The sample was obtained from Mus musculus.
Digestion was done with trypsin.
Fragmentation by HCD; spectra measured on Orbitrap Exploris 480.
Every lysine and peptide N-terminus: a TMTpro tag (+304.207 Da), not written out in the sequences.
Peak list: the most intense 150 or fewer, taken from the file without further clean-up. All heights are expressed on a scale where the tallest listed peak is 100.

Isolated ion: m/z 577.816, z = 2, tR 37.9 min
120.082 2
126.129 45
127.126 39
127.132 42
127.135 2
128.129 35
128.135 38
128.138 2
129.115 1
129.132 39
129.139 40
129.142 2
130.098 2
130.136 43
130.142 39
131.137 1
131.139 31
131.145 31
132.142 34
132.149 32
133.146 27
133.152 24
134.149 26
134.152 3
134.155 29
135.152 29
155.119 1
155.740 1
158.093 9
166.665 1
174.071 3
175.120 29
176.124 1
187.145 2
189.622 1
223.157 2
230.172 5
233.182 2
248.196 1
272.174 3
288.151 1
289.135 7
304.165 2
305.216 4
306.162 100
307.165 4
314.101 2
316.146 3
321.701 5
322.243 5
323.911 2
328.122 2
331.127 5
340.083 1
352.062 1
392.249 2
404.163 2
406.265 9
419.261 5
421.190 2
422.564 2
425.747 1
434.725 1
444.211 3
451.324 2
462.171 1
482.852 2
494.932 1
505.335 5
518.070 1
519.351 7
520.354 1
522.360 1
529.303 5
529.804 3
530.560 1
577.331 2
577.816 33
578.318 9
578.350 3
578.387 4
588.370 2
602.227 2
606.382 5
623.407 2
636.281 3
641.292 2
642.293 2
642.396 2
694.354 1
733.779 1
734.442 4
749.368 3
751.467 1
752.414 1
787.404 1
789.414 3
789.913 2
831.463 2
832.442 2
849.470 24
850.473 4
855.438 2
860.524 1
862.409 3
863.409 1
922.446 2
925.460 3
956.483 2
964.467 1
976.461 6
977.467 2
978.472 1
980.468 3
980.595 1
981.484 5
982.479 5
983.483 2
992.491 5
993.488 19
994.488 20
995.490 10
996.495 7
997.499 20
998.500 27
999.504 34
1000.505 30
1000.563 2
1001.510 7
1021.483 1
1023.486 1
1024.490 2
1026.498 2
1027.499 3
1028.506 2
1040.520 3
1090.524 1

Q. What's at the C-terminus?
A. That is arginine (R).

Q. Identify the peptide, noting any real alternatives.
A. TLSQDMR
Conf.: 99%

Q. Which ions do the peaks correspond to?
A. {"126.129": "reporter", "127.126": "reporter", "127.132": "reporter", "127.135": "reporter", "128.129": "reporter", "128.135": "reporter", "128.138": "reporter", "129.115": "immonium R", "129.132": "reporter", "129.139": "reporter", "129.142": "reporter", "130.136": "reporter", "130.142": "reporter", "131.137": "reporter", "131.139": "reporter", "131.145": "reporter", "132.142": "reporter", "132.149": "reporter", "133.146": "reporter", "133.152": "reporter", "134.149": "reporter", "134.152": "reporter", "134.155": "reporter", "135.152": "reporter", "158.093": "y1-NH3", "175.120": "y1", "176.124": "y1 isotope", "288.151": "y2-H2O", "289.135": "y2-NH3", "305.216": "whole tag", "306.162": "y2", "307.165": "y2 isotope", "331.127": "int SQD", "404.163": "y3-NH3", "406.265": "b1", "421.190": "y3", "444.211": "int LSQD", "462.171": "int SQDM", "519.351": "b2", "520.354": "b2 isotope", "577.816": "p²⁺", "578.318": "p²⁺ isotope", "588.370": "b3-H2O", "606.382": "b3", "636.281": "y5", "734.442": "b4", "749.368": "y6", "831.463": "b5-H2O", "832.442": "b5-NH3", "849.470": "b5", "850.473": "b5 isotope"}